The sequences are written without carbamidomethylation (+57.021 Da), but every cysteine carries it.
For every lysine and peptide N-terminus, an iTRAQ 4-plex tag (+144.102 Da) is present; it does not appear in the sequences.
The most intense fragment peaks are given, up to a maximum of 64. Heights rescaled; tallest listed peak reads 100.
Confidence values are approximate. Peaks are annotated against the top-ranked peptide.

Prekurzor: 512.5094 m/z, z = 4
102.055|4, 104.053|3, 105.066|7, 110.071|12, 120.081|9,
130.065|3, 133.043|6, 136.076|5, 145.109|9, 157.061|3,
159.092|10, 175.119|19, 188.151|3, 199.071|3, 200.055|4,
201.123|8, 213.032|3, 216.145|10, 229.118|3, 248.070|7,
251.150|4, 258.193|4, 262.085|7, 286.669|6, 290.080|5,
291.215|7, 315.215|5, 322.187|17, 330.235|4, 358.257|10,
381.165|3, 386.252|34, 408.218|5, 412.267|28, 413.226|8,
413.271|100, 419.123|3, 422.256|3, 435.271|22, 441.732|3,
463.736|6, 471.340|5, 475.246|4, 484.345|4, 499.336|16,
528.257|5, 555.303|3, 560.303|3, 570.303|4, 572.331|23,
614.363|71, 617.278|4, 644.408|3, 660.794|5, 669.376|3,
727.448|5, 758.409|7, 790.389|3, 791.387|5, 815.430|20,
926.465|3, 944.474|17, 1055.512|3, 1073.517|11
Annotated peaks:
614.363	b5
386.252	b3
572.331	y4
435.271	y3
815.430	y6
175.119	y1
944.474	y7
322.187	y2
499.336	b4
110.071	immonium H
1073.517	y8
159.092	immonium W
358.257	a3
145.109	cleaved tag
120.081	immonium F
201.123	int. LS
262.085	int. CE-CO
248.070	int. SC
758.409	y5
133.043	immonium C(cam)
286.669	y4++
463.736	y7-H2O++
727.448	b6
290.080	int. CE
528.257	y8-H2O++
408.218	y6++
660.794	y10++
471.340	a4
315.215	b2
258.193	b1
617.278	y9++
251.150	int. HL
102.055	immonium E
381.165	int. GWH
419.123	int. CEE
1055.512	y8-H2O
555.303	y4-NH3
926.465	y7-H2O
229.118	int. LD
Likeliest peptide: LGALDLSCEEGWHLFR
How sure: high, 99%
Modified residues: only the fixed ones
Intensity explained: 65%
Organism: Mus musculus
Residues whose order the peaks leave open: none

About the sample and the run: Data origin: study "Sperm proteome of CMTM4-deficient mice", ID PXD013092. This one is from Mus musculus. Recorded for this sample: material: sperm; itraq mix: Cmtm4 knockout and wild type. Protease: trypsin. The peptides were measured on Q Exactive.